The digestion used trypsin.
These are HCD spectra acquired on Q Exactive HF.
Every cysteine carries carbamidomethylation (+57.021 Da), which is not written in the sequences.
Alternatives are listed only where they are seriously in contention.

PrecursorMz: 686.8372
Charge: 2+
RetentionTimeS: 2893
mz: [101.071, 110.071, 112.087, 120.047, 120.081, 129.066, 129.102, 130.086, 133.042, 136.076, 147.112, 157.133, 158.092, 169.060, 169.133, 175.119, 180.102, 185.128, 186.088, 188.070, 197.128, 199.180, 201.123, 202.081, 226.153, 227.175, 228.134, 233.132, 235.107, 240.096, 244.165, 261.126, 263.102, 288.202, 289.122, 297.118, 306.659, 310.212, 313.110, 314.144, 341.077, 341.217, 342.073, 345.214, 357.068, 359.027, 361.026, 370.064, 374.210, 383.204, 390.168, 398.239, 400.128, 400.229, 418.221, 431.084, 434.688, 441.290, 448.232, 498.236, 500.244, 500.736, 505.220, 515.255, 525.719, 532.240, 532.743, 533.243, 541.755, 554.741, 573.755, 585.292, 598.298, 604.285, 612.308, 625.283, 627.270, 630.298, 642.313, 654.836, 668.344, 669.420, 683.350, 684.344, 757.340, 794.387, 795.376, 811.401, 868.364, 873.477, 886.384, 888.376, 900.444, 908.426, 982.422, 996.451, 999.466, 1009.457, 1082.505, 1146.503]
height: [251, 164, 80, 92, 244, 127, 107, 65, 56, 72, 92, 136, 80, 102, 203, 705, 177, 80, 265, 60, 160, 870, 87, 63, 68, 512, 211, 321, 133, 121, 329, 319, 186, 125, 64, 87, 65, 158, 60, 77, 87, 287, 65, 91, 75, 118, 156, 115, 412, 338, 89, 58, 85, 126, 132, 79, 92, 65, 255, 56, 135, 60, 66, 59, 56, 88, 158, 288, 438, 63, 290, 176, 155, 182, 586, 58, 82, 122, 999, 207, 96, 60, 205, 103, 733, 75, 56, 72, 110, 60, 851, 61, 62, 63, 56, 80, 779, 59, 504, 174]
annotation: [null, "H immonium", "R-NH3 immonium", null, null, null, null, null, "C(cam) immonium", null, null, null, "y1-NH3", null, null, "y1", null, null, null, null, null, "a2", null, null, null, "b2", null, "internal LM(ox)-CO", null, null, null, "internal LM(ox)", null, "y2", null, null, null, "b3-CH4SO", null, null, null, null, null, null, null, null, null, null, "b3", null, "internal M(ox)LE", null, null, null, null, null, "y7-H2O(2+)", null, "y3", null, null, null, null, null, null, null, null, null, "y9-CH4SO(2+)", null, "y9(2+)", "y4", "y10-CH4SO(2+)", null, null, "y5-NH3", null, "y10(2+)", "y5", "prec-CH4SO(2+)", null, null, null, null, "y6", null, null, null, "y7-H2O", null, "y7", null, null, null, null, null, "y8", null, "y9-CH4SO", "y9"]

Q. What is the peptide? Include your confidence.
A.
  LLM(ox)LEDGHCLR: almost certain, 99%

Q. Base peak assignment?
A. It is y5 at m/z 642.313: the last 5 residues (GHCLR), charge 1+.

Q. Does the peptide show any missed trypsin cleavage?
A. No missed sites.

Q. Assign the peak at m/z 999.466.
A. It is y8 at m/z 999.466: the last 8 residues (LEDGHCLR), charge 1+.